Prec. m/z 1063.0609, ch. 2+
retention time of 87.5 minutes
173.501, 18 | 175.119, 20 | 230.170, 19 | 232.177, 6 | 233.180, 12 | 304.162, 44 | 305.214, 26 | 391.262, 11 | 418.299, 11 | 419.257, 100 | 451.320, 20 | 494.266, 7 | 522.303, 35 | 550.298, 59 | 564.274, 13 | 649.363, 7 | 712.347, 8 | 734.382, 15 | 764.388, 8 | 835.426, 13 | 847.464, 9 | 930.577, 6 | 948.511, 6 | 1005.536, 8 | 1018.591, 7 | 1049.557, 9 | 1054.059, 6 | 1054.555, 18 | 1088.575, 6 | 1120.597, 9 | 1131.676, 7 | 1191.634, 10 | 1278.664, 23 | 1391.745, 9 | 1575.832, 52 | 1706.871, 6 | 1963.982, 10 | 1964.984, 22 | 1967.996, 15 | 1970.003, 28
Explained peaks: 175.119 y1, 305.214 tag ion, 391.262 a1, 419.257 b1, 522.303 a2, 550.298 b2, 564.274 y6, 734.382 b4, 764.388 y8, 835.426 y9, 847.464 b5, 948.511 y10, 1005.536 b7, 1049.557 y11, 1054.059 prec-H2O++, 1054.555 prec-NH3++, 1120.597 y12, 1191.634 y13, 1278.664 y14, 1391.745 y15, 1575.832 y17, 1706.871 y18
Best hit: (tmtpro)-NMPSLSAATLASLGGTSSR
Estimated probability: 99%
PTMs: a TMTpro tag on the N-terminus; Precursor mass error: -4.6 ppm; Bonds covered: 12 of 18; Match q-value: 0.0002; Precursor neutral mass: 2124.107 Da; Residues the ladder does not order: P3-S4, S12-L13, G14-S18

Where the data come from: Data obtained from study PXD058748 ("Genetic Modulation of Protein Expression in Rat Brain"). Taxon: Rattus norvegicus. Sample conditions: material: whole brain. Enzyme: trypsin. The spectra come from Orbitrap Fusion, and fragmentation was by HCD.